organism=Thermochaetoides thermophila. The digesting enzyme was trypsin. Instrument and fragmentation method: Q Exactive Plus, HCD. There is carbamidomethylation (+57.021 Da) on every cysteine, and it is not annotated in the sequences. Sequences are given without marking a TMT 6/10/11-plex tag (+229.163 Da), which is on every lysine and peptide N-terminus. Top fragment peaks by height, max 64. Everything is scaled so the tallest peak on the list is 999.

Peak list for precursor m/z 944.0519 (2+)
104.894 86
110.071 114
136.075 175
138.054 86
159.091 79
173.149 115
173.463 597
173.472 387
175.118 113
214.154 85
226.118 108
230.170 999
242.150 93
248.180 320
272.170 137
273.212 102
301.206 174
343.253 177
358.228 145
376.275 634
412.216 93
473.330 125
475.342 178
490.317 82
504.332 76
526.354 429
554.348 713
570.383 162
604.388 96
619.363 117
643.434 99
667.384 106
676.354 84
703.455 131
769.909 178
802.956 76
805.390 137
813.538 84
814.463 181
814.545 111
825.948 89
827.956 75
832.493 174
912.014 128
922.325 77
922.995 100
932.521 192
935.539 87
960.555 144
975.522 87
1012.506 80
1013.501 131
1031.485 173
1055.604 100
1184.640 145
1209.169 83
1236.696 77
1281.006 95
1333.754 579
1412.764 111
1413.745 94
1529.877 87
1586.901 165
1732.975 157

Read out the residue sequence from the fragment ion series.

The uncharged mass of the precursor at m/z 944.0519 (2+) is 1886.089 Da.

y series, C-terminal residue first, counted from water plus a proton (19.018):
y1 376.275: +357.257 = K(+229.16)
y2 475.342: +99.067 = V
y3 604.388: +129.046 = E
y4 703.455: +99.067 = V
y5 832.493: +129.038 = E
y6 960.555: +128.062 = Q
y8 1236.696: +276.141 = perhaps L/I + Y (order unknown)
y9 1333.754: +97.058 = P
y11 1529.877: +196.123 = perhaps P + V (order unknown)
y12 1586.901: +57.024 = G
Step from the last y ion to MH+: 300.20 = A with the terminal +229.16

b series from the N-terminal end, starting value H+ (1.007):
b1 301.206: +300.199 = A with the terminal +229.16
b2 358.228: +57.022 = G
b4 554.348: +196.120 = perhaps P + V (order unknown)
b6 814.463: +260.115 = perhaps L/I + M(+15.99), or P + Y (order unknown)
b8 1055.604: +241.141 = perhaps L/I + Q (order unknown)
b9 1184.640: +129.036 = E
b11 1412.764: +228.124 = perhaps D + L/I, or E + V (order unknown)
The whole peptide (MH+ - H2O) lies 456.32 above the last b ion, matching perhaps K(+229.16) + V (order unknown)

b 814.463 plus y 1236.696 differs from the neutral mass plus two protons by 163.06 = Y
b 814.463 plus y 960.555 differs from the neutral mass plus two protons by 113.09 = L/I

The steps fix AG[gap 196.120]PYLQEVEVK, where a mass stands for residues that they leave open. Any L could be I.

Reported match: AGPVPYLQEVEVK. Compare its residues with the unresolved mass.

The gap of 196.120 is PV, calculated 196.121.
Peptide mass: 1886.092 Da (calculated).

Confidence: high, 99%
Peak labels: {"136.075": "imm(Y)", "230.170": "tag ion", "273.212": "a1", "301.206": "b1", "358.228": "b2", "376.275": "y1", "475.342": "y2", "526.354": "a4", "554.348": "b4", "604.388": "y3", "667.384": "y9++", "703.455": "y4", "814.463": "b6", "832.493": "y5", "935.539": "precursor-NH3++", "960.555": "y6", "1055.604": "b8", "1184.640": "b9", "1236.696": "y8", "1333.754": "y9", "1412.764": "b11", "1529.877": "y11", "1586.901": "y12"}